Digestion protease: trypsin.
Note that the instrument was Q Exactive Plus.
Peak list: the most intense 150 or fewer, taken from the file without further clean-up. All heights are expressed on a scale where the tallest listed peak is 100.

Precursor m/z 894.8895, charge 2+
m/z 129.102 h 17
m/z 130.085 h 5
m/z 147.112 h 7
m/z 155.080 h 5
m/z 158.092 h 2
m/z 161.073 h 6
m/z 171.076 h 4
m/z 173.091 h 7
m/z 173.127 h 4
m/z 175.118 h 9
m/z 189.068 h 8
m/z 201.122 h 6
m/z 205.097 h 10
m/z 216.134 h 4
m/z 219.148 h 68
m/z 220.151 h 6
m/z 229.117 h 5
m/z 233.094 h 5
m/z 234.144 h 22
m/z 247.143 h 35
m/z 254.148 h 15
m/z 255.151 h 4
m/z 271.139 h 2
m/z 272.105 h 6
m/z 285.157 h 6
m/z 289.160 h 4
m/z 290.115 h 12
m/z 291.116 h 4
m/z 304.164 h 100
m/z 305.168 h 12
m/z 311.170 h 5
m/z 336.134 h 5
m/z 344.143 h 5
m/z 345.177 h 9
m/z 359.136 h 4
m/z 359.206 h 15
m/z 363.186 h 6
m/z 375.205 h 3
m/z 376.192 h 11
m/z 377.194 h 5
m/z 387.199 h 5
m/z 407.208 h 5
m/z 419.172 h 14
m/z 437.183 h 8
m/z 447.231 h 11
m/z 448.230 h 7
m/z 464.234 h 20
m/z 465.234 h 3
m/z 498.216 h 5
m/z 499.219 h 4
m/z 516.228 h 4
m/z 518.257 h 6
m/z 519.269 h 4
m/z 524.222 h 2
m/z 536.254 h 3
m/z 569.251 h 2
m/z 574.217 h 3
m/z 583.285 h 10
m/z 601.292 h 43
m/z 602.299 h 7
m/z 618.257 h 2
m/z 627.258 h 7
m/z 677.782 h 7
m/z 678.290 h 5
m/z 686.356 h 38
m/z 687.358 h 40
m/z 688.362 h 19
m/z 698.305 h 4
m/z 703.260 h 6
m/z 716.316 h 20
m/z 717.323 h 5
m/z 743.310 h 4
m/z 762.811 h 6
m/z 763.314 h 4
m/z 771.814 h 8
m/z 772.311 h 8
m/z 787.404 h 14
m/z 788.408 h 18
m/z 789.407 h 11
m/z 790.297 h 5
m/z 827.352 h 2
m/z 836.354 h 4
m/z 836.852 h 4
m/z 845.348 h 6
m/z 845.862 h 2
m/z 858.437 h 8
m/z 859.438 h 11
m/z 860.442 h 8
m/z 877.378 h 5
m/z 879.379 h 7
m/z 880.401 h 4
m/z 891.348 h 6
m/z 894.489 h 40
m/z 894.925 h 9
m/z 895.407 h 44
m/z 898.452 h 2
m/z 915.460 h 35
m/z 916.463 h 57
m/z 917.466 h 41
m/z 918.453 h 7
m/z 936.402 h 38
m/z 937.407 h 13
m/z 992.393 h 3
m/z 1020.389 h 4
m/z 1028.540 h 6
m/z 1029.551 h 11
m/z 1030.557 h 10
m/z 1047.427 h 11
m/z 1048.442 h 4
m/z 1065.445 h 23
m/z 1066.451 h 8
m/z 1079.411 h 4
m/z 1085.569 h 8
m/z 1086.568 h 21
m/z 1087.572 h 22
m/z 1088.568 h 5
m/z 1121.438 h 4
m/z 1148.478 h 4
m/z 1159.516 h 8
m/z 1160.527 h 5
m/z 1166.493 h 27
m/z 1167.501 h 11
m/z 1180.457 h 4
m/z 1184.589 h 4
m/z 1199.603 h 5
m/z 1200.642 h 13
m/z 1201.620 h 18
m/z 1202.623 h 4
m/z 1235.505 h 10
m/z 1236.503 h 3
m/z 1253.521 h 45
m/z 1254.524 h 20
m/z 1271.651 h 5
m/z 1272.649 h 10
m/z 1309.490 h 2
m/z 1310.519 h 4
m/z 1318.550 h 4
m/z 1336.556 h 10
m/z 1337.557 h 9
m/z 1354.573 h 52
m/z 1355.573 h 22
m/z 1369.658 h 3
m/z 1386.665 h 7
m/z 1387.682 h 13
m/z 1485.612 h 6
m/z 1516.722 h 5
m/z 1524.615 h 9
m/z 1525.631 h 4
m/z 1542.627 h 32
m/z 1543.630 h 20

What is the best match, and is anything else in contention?
VFGMTSTEGYDHTESK (99%)

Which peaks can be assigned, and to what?
b3 304.164
a2 219.148
y12 1354.573
y11 1253.521
y5 601.292
y8 936.402
b2 247.143
y14 1542.627
y10 1166.493
y9 1065.445
y12 isotope 1355.573
y2 234.144
y6 716.316
y14 isotope 1543.630
y4 464.234
y11 isotope 1254.524
y1-18 129.102
internal TSTE 419.172
y8 isotope 937.407
internal GMT 290.115
b3 isotope 305.168
y9-18 1047.427
y10 isotope 1167.501
internal FG 205.097
y5-18 583.285
y11-18 1235.505
y12-18 1336.556
y12-18 isotope 1337.557
y14-18 1524.615
y3-18 345.177
internal GM 189.068
y14^2 771.814
y14^2 isotope 772.311
y9 isotope 1066.451
internal FGMT 437.183
y11^2 627.258
y12^2 677.782
y1 147.112
y7 879.379
y5 isotope 602.299
y14-18^2 762.811
y3 363.186
y15^2 845.348
y13 1485.612
internal GMT-18 272.105
a2 isotope 220.151
internal GM-28 161.073
y1-17 130.085
internal MT 233.094
y6 isotope 717.323
internal FGM 336.134
y2-18 216.134
y15-18^2 836.354
y10-18 1148.478
y13^2 743.310
y6-18 698.305
internal GMT isotope 291.116
y14-18^2 isotope 763.314
y15-18^2 isotope 836.852
y14-18 isotope 1525.631
y4 isotope 465.234
b5 536.254
y11-18 isotope 1236.503
y9-18^2 524.222
y11-18^2 618.257
Likely co-fragmented peptide: ATVEDANGLGAAPTAASGGR, 2+, precursor 893.44. Ions: b2 173.091, y1 175.118, y3 289.160, y4 376.192, y5 447.231, b5 516.228, y9 787.404, y10 858.437, y11 915.460, y12 1028.540, y13 1085.569, y14 1199.603